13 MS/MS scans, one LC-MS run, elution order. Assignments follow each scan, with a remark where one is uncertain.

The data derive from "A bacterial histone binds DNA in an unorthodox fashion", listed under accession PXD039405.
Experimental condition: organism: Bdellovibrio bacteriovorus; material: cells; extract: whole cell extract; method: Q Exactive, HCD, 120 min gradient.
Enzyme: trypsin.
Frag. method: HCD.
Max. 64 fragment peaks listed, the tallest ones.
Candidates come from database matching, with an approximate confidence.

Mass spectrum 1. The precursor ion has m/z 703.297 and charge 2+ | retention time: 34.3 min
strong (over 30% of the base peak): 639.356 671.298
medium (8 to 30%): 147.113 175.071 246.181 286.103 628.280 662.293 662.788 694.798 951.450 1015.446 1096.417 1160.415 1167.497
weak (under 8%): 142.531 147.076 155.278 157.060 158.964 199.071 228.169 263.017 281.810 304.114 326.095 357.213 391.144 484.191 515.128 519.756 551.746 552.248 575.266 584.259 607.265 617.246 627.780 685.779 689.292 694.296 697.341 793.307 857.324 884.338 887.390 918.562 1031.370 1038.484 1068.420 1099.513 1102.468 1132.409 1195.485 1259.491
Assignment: no reliable match

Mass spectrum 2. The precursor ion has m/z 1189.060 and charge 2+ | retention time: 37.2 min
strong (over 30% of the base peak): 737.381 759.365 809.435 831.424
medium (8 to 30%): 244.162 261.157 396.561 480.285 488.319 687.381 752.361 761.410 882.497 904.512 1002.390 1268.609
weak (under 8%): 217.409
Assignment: none found

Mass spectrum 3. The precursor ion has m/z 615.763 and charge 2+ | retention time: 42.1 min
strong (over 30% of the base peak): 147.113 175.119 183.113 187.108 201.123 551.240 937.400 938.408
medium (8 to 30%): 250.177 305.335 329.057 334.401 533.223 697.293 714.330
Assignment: none found

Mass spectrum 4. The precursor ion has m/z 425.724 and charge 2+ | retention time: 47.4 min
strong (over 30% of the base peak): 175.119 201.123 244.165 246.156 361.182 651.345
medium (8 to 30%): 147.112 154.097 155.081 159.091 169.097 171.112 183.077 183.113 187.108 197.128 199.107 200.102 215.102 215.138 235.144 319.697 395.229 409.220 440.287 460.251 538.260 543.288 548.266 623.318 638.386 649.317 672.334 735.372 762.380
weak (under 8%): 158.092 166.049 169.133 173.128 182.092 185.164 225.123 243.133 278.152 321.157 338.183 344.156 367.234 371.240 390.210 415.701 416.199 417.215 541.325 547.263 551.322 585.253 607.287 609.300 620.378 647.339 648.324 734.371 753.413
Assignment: AQIEAYR
Estimated probability: 98%
Other possibilities: nothing close
PTMs: none | Chemical formula: C37H59N11O12 | Calculated monoisotopic mass: 849.4345 Da | Matched intensity: 23% | Order not fixed by the main ion series: none
Fragment annotation:
158.09	y1-NH3
175.12	y1
182.09	b2-H2O
183.08	b2-NH3
200.10	b2
321.16	y2-NH3
338.18	y2
390.21	y6^2
409.22	y3
417.22	parent-NH3^2
538.26	y4
651.35	y5
762.38	y6-NH3

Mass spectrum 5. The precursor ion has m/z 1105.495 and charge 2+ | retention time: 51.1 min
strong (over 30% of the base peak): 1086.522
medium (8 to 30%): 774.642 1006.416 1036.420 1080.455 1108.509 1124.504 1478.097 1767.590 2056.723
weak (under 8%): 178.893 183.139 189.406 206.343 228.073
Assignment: unidentified

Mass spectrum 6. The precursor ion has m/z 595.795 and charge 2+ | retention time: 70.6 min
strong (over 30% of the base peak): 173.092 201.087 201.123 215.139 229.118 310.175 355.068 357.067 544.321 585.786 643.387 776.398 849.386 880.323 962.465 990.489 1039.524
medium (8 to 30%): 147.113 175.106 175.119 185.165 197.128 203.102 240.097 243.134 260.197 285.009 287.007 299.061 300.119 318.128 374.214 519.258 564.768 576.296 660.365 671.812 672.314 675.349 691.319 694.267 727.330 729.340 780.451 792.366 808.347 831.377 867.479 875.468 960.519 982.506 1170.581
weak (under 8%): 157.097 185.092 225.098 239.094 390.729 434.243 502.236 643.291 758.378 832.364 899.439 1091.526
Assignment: VEIGTDQIC[Carbamidomethyl]R
Estimated probability: 99%
Other possibilities: nothing close
PTMs: carbamidomethylation on C9 | Chemical formula: C48H83N15O18S | Calculated monoisotopic mass: 1189.5761 Da | Matched intensity: 21% | Order not fixed by the main ion series: Q7-C9
Fragment annotation:
175.12	y1
201.12	a2
229.12	b2
318.13	y2-NH3
576.30	y4
691.32	y5
792.37	y6
831.38	y7-H2O
832.36	y7-NH3
849.39	y7
962.47	y8
1091.53	y9

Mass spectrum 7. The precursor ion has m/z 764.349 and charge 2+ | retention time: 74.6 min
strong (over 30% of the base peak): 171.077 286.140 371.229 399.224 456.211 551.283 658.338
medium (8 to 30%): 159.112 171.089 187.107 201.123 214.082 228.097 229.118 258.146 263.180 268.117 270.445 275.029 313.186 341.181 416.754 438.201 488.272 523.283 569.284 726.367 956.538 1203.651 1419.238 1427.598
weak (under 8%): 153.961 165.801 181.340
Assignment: none found

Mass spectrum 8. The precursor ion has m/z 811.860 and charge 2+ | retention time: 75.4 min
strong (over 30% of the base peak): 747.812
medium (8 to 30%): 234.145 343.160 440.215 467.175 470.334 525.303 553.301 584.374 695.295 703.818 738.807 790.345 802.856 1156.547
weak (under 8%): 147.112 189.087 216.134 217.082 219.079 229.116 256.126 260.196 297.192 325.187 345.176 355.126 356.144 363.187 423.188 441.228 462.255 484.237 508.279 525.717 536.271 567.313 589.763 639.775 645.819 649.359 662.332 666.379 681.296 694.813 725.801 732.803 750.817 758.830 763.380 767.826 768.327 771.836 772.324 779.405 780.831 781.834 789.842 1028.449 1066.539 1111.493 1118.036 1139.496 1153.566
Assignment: not identified

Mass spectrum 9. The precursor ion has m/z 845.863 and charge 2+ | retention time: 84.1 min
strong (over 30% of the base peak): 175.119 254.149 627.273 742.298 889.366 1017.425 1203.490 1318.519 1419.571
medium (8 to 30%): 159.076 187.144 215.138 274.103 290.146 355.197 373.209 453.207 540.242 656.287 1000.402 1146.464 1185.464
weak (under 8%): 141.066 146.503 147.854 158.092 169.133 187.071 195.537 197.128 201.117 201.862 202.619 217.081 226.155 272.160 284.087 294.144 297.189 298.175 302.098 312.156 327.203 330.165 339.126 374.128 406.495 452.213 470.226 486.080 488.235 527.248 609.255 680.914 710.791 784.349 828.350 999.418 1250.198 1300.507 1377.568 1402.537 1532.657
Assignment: unassigned

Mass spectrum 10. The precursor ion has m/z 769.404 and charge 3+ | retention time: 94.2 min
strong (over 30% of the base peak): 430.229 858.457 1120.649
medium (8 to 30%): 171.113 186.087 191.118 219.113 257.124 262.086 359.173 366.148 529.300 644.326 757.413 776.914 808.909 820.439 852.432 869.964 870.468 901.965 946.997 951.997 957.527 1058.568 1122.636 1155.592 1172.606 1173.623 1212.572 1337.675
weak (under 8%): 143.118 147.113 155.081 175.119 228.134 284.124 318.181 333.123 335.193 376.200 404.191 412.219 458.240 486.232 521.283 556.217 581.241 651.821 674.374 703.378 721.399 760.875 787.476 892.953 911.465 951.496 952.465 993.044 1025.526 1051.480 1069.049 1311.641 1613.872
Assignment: no reliable match

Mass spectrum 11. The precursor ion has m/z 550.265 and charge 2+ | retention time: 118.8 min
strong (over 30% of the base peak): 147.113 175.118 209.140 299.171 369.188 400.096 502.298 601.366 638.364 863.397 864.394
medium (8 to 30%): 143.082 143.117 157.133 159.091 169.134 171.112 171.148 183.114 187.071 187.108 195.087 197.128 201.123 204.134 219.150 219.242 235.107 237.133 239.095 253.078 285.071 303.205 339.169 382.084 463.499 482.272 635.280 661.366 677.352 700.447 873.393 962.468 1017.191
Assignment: unidentified

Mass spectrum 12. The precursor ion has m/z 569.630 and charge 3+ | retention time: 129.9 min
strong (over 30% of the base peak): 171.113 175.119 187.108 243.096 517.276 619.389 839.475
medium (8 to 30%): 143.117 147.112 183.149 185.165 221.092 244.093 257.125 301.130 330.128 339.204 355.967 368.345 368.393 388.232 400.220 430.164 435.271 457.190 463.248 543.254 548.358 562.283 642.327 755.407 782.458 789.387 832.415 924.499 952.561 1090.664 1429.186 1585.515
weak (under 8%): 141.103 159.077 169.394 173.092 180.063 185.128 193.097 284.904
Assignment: not identified
A peptide near this m/z would explain some peaks: VAVTGAAGQIGYALLFR [z=3] - b2 171.11, y1 175.12, y3 435.27, y4 548.36, y5 619.39, b9 755.41, y6 782.46, y7 839.48, y8 952.56

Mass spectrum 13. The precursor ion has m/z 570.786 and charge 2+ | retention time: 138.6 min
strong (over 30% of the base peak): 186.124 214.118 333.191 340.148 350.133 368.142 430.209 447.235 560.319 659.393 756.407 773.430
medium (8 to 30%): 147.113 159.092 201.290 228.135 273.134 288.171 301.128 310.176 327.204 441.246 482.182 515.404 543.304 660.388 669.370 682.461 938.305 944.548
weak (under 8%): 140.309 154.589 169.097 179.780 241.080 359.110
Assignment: not identified